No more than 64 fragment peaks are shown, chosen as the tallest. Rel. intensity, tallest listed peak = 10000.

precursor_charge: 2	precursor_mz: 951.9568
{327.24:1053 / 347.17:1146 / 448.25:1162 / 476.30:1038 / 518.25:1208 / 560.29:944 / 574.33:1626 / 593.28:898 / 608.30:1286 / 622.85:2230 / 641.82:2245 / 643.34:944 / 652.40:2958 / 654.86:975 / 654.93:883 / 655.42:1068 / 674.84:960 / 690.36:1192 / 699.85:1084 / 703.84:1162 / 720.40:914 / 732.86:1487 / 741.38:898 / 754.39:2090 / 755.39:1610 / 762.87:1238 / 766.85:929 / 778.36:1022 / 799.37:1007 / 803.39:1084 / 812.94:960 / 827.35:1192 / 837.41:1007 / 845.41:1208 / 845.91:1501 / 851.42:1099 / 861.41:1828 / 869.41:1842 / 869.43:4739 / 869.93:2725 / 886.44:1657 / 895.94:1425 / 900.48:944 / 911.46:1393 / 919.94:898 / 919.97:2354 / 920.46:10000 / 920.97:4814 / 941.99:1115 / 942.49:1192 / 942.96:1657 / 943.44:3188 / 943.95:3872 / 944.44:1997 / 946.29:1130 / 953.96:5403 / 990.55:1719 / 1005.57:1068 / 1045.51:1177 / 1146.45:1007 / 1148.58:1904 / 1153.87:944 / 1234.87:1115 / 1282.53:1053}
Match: NVINGGSHAGNKLAM(ox)QEF (90%)
Mods: oxidation on M15
Elemental formula: C80H127N25O27S
Theoretical neutral mass: 1901.9054 Da
Matched intensity: 12%
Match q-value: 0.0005
Neutral mass: 1901.899 Da
Annotated peaks:
869.43,b(17)²⁺
943.44,prec-H2O²⁺
754.39,y(6)
845.41,y(16)²⁺
327.24,b(3)
674.84,y(12)²⁺

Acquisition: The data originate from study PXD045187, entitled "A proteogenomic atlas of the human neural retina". Taxon: Homo sapiens. Peptides were generated by digestion with chymotrypsin. Note that the instrument was timsTOF Pro 2. Fragment m/z values are accurate only to about 0.5.